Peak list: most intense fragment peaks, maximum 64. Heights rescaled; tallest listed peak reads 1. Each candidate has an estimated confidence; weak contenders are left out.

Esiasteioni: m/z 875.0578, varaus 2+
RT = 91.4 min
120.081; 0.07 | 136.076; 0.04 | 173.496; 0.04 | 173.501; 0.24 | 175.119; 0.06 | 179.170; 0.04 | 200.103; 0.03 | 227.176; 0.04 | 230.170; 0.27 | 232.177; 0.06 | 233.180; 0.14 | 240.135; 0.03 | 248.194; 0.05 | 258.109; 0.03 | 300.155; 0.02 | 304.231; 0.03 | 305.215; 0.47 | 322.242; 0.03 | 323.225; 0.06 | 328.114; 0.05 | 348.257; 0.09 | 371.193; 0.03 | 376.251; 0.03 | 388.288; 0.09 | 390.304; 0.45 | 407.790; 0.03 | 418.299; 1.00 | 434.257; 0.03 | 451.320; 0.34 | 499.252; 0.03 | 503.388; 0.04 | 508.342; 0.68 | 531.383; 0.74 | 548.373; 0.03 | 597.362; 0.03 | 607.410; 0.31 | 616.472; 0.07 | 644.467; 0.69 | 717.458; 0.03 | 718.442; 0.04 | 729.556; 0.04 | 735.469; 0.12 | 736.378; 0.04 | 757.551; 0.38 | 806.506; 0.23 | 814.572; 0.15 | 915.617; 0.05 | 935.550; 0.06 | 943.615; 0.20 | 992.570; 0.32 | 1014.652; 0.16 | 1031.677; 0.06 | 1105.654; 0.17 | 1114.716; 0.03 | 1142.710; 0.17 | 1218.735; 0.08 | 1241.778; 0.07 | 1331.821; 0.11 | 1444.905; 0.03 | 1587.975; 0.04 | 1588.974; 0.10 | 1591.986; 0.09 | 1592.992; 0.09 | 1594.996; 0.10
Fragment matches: 451.320: y1; 508.342: y2; 607.410: y3; 735.469: y4; 806.506: y5; 935.550: y6; 992.570: y7; 1105.654: y8; 1218.735: y9; 1331.821: y10; 418.299: b1; 531.383: b2; 644.467: b3; 757.551: b4; 814.572: b5; 943.615: b6; 1014.652: b7; 1142.710: b8; 1241.778: b9; 717.458: y4-H2O; 718.442: y4-NH3; 390.304: a1; 503.388: a2; 616.472: a3; 729.556: a4; 915.617: a6; 1114.716: a8; 200.103: int AQ; 227.176: int LL; 258.109: int GEA; 300.155: int LGE; 371.193: int LGEA; 305.215: whole tag
Potential peptides:
1) [TMTpro]-ILLLGEAQVGK[TMTpro] (prob. 0.99)
Chemical formula: C68[13C]14H143N15[15N]4O21 | Precursor error: -2.7 ppm | Explained intensity: 78% | Protein: Mitochondrial Rho GTPase 2 (Rhot2, Q7TSA0)

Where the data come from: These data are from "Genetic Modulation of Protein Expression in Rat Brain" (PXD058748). Sample species: Rattus norvegicus. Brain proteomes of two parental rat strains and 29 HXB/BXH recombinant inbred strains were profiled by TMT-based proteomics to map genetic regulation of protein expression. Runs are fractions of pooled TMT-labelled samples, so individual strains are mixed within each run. Sample conditions: material: whole brain. Protease for the digest: trypsin. Fragment spectra were generated by HCD and measured on Orbitrap Fusion.